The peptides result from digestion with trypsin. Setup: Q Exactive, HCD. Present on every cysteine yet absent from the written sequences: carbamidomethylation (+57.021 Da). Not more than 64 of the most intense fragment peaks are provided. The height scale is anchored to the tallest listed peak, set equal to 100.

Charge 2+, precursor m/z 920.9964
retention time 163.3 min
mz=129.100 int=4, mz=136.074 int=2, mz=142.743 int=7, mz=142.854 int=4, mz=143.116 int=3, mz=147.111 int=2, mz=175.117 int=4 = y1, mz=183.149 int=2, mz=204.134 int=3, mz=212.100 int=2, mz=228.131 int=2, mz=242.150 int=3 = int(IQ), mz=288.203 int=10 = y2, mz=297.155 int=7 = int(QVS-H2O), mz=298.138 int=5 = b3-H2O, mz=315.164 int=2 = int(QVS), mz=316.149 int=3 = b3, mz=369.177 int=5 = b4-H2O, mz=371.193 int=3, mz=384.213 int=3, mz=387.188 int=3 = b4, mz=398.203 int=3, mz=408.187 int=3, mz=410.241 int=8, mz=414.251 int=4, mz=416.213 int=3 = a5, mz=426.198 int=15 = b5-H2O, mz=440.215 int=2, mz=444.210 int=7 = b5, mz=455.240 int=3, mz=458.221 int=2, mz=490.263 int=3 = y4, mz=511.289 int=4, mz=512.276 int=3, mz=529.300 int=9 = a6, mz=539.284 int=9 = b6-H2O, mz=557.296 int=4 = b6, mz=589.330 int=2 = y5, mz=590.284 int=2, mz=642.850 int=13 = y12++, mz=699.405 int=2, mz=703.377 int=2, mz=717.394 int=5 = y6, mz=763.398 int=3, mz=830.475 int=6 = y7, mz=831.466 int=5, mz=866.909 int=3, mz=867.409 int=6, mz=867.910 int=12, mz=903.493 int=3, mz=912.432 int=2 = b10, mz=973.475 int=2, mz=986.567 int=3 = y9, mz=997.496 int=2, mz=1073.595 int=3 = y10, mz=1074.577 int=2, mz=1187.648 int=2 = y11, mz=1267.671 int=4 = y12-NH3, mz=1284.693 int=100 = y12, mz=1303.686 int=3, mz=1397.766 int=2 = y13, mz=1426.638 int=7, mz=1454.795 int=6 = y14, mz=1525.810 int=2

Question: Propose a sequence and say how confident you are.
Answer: ESVAGIPNSGVIQVSDLR
Certainty: firm, 99%

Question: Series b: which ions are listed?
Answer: b3, b4, b5, b6 and b10.